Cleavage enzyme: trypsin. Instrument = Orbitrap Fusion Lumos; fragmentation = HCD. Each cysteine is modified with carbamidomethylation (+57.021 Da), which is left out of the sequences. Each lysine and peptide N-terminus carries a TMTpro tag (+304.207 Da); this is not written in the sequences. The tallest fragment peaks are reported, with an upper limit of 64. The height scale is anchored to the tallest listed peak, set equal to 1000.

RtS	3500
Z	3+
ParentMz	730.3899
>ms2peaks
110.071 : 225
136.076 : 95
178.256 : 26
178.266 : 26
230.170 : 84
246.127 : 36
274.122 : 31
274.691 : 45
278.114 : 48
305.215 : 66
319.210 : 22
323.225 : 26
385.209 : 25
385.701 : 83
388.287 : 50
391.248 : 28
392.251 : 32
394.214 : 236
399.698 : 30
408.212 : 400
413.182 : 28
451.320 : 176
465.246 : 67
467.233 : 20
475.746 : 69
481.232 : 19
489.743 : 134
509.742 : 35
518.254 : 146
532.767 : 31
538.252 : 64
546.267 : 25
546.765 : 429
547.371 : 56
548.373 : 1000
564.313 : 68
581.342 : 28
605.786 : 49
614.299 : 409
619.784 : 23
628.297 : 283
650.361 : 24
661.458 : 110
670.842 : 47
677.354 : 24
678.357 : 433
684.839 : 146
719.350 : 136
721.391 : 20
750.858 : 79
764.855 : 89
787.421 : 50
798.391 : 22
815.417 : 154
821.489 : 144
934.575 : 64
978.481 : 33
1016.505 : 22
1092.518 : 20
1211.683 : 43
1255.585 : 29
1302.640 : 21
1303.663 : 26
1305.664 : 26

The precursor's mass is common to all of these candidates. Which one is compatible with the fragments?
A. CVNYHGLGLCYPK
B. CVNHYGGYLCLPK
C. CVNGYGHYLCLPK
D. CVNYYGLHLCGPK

Answer: B

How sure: 0.99
Peaks accounted for: 110.071 [imm(H)]; 136.076 [imm(Y)]; 246.127 [LC-CO internal]; 274.122 [LC internal]; 274.691 [y2++]; 278.114 [YGG internal]; 305.215 [intact tag]; 399.698 [b4-NH3++]; 408.212 [b4++]; 451.320 [y1+]; 465.246 [b1+]; 481.232 [b5-NH3++]; 489.743 [b5++]; 509.742 [b6-NH3++]; 518.254 [b6++]; 538.252 [b7-NH3++]; 546.765 [b7++]; 548.373 [y2+]; 564.313 [b2+]; 619.784 [b8-NH3++]; 628.297 [b8++]; 650.361 [a3+]; 661.458 [y3+]; 678.357 [b3+]; 684.839 [b9++]; 764.855 [b10++]; 787.421 [a4+]; 798.391 [b4-NH3+]; 815.417 [b4+]; 821.489 [y4+]; 934.575 [y5+]; 978.481 [b5+]; 1092.518 [b7+]; 1211.683 [y8+]; 1255.585 [b8+]